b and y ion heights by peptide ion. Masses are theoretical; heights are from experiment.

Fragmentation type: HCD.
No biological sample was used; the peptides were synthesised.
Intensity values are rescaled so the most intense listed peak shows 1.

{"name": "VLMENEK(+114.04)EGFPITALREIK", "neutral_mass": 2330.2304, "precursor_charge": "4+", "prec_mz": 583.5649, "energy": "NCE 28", "ms2": [[147.113, 0.11, "y(1)"], [213.160, 0.32, "b(2)"], [260.197, 0.12, "y(2)"], [347.554, 0.03, "y(9) 3+"], [389.239, 0.03, "y(3)"], [415.758, 0.04, "y(7) 2+"], [473.243, 0.03, "b(4)"], [520.827, 0.47, "y(9) 2+"], [594.361, 0.05, "y(10) 2+"], [620.339, 0.13, "y(15) 3+"], [622.872, 0.28, "y(11) 2+"], [663.353, 0.09, "y(16) 3+"], [687.393, 0.30, "y(12) 2+"], [707.033, 1.00, "y(17) 3+"], [729.462, 0.06, "y(6)"], [744.728, 0.30, "y(18) 3+"], [808.462, 0.15, "y(13) 2+"], [830.509, 0.19, "y(7)"], [872.983, 0.07, "y(14) 2+"], [930.005, 0.22, "y(15) 2+"], [994.526, 0.09, "y(16) 2+"], [1040.646, 0.10, "y(9)"]]}

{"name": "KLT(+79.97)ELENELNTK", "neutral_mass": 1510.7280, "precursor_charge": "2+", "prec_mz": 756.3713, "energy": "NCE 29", "ms2": [[147.113, 0.36, "y(1)"], [242.186, 1.00, "b(2)"], [248.160, 0.60, "y(2)"], [362.203, 0.57, "y(3)"], [423.200, 0.20, "b(3)"], [475.287, 0.27, "y(4)"], [552.243, 0.14, "b(4)"], [604.330, 0.17, "y(5)"], [665.327, 0.22, "b(5)"], [718.373, 0.45, "y(6)"], [847.416, 0.53, "y(7)"], [960.500, 0.69, "y(8)"], [1037.455, 0.36, "b(8)"], [1089.542, 0.76, "y(9)"], [1150.539, 0.21, "b(9)"], [1264.582, 0.21, "b(10)"], [1270.556, 0.18, "y(10)"]]}

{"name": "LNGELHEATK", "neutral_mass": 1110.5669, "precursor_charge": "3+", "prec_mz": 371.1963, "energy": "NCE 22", "ms2": [[147.113, 0.11, "y(1)"], [228.134, 0.10, "b(2)"], [248.160, 0.07, "y(2)"], [293.153, 0.05, "y(5) 2+"], [319.198, 0.09, "y(3)"], [349.695, 0.23, "y(6) 2+"], [414.217, 0.03, "y(7) 2+"], [442.727, 1.00, "y(8) 2+"], [448.240, 0.18, "y(4)"], [499.749, 1.00, "y(9) 2+"], [585.299, 0.27, "y(5)"], [698.383, 0.24, "y(6)"], [827.426, 0.03, "y(7)"], [884.447, 0.03, "y(8)"]]}

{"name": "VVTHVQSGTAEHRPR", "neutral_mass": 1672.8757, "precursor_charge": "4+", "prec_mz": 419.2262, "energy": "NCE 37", "ms2": [[175.119, 0.21, "y(1)"], [199.144, 0.07, "b(2)"], [272.172, 0.32, "y(2)"], [283.169, 0.55, "y(4) 2+"], [347.691, 0.03, "y(5) 2+"], [383.209, 0.05, "y(6) 2+"], [428.273, 0.04, "y(3)"], [433.733, 0.06, "y(7) 2+"], [437.251, 0.05, "b(4)"], [458.904, 0.29, "y(12) 3+"], [462.244, 0.17, "y(8) 2+"], [492.587, 0.06, "y(13) 3+"], [505.760, 0.40, "y(9) 2+"], [565.332, 0.21, "y(4)"], [569.789, 0.74, "y(10) 2+"], [619.323, 1.00, "y(11) 2+"], [687.853, 0.10, "y(12) 2+"], [738.377, 0.03, "y(13) 2+"], [765.411, 0.04, "y(6)"], [866.459, 0.03, "y(7)"], [923.481, 0.03, "y(8)"], [1010.513, 0.08, "y(9)"]]}

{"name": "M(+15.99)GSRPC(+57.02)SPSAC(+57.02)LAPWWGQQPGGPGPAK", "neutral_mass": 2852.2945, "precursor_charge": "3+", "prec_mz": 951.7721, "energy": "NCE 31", "ms2": [[147.113, 0.05, "y(1)"], [315.203, 0.05, "y(3)"], [372.224, 0.02, "y(4)"], [448.197, 0.05, "b(4)"], [469.277, 0.15, "y(5)"], [488.702, 0.02, "b(9) 2+"], [524.221, 0.09, "b(10) 2+"], [526.298, 0.08, "y(6)"], [583.320, 0.06, "y(7)"], [604.236, 0.28, "b(11) 2+"], [660.778, 0.11, "b(12) 2+"], [680.373, 1.00, "y(8)"], [696.297, 0.15, "b(13) 2+"], [705.281, 0.01, "b(6)"], [731.865, 0.43, "y(14) 2+"], [744.823, 0.06, "b(14) 2+"], [767.383, 0.06, "y(15) 2+"], [792.313, 0.09, "b(7)"], [808.431, 0.09, "y(9)"], [837.863, 0.03, "b(15) 2+"], [936.490, 0.06, "y(10)"], [993.511, 0.55, "y(11)"], [1047.435, 0.18, "b(10)"], [1179.591, 0.32, "y(12)"], [1203.560, 0.02, "y(23) 2+"], [1207.465, 0.08, "b(11)"], [1320.549, 0.08, "b(12)"], [1365.670, 0.07, "y(13)"], [1391.586, 0.48, "b(13)"], [1462.723, 0.47, "y(14)"], [1533.760, 0.02, "y(15)"]]}

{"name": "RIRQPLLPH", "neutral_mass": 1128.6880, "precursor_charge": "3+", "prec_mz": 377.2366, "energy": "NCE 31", "ms2": [[156.077, 0.64, "y(1)"], [213.650, 0.08, "b(3) 2+"], [253.130, 0.27, "y(2)"], [270.192, 0.02, "b(2)"], [277.680, 0.18, "b(4) 2+"], [288.679, 0.03, "y(5) 2+"], [326.206, 0.07, "b(5) 2+"], [366.214, 0.03, "y(3)"], [382.748, 0.67, "b(6) 2+"], [426.294, 0.10, "b(3)"], [439.290, 1.00, "b(7) 2+"], [479.298, 0.03, "y(4)"], [487.301, 0.01, "y(8) 2+"], [487.817, 0.21, "b(8) 2+"], [576.350, 0.02, "y(5)"], [764.489, 0.03, "b(6)"]]}

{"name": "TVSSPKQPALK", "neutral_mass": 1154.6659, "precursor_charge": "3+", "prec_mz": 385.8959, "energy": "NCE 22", "ms2": [[147.113, 0.03, "y(1)"], [201.123, 0.15, "b(2)"], [214.647, 0.01, "y(4) 2+"], [260.197, 0.02, "y(2)"], [391.250, 0.25, "y(7) 2+"], [428.287, 0.07, "y(4)"], [434.766, 0.05, "y(8) 2+"], [478.282, 1.00, "y(9) 2+"], [527.816, 0.18, "y(10) 2+"], [556.345, 0.02, "y(5)"], [781.493, 0.04, "y(7)"]]}

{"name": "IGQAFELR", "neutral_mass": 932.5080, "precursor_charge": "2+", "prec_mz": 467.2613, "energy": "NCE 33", "ms2": [[171.113, 0.09, "b(2)"], [175.119, 0.17, "y(1)"], [282.661, 0.04, "y(4) 2+"], [288.203, 0.31, "y(2)"], [299.171, 0.13, "b(3)"], [382.208, 0.03, "y(6) 2+"], [417.246, 0.14, "y(3)"], [564.314, 0.33, "y(4)"], [635.351, 0.51, "y(5)"], [763.410, 0.18, "y(6)"], [820.431, 1.00, "y(7)"]]}